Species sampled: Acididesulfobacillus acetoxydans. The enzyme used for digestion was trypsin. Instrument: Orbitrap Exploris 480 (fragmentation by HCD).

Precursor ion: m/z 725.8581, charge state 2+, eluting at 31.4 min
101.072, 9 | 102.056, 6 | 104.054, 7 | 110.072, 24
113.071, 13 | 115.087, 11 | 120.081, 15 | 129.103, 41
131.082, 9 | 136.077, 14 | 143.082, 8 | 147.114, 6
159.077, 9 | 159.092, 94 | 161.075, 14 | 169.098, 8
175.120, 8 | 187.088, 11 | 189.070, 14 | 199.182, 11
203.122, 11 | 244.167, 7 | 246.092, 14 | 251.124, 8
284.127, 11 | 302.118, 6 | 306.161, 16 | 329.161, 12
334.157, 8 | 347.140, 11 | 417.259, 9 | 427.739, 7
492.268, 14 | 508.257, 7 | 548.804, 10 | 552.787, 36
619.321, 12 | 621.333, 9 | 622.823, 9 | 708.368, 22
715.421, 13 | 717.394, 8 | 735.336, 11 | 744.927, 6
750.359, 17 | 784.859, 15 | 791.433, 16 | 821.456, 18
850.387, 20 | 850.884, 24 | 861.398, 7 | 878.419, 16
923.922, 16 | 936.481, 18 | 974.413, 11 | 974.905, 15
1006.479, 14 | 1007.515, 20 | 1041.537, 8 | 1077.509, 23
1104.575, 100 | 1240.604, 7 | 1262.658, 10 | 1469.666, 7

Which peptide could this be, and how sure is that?
1. GMGTPADLSLFGER - 99%

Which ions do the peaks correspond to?
imm E (102.056) | imm M (104.054) | imm F (120.081) | a2 (161.075) | y1 (175.120) | b2 (189.070) | b3 (246.092) | int(PAD) (284.127) | b4 (347.140) | y4 (508.257) | y10^2+ (552.787) | y5 (621.333) | y12-H2O^2+ (622.823) | y6 (708.368) | y7 (821.456) | y8 (936.481) | y9 (1007.515) | y10 (1104.575) | y12 (1262.658)
Probable second peptide in the scan: AAWFMVDNYAQQMSDRNK (3+, m/z 725.67): b2 (143.082) | y1 (147.114) | b3 (329.161) | y3 (417.259) | y5 (619.321) | y6 (750.359) | y7 (878.419) | y8 (1006.479) | y9 (1077.509)